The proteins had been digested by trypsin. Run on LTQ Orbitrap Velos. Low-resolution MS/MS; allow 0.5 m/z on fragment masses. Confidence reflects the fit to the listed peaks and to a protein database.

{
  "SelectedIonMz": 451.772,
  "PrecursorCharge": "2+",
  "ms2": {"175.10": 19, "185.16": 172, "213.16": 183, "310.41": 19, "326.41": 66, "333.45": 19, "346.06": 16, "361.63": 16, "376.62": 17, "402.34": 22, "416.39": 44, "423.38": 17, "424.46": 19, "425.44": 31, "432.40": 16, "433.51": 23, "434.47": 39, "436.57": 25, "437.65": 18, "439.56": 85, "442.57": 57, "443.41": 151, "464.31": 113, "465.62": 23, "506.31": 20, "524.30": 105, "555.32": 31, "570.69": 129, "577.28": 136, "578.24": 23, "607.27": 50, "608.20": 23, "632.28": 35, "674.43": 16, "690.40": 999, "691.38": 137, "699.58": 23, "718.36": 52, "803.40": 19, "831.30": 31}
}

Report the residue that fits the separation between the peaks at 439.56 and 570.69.
The difference is 131.13, which corresponds to methionine (M), residue mass 131.04.

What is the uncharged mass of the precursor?
Mass (neutral) 901.529 Da, computed as (m/z − 1.00728) × 2.

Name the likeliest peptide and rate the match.
VILLMEGK
Conf.: 0.99

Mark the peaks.
690.40 y6
213.16 b2
185.16 a2
691.38 y6 iso1
577.28 y5
570.69 b5
464.31 y4
439.56 b4
326.41 b3
699.58 b6
578.24 y5 iso1
402.34 y7++

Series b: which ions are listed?
b2, b3, b4, b5 and b6.

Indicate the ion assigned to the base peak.
Assignment for m/z 690.40: y6, i.e. the last 6 residues (LLMEGK), charge 1+.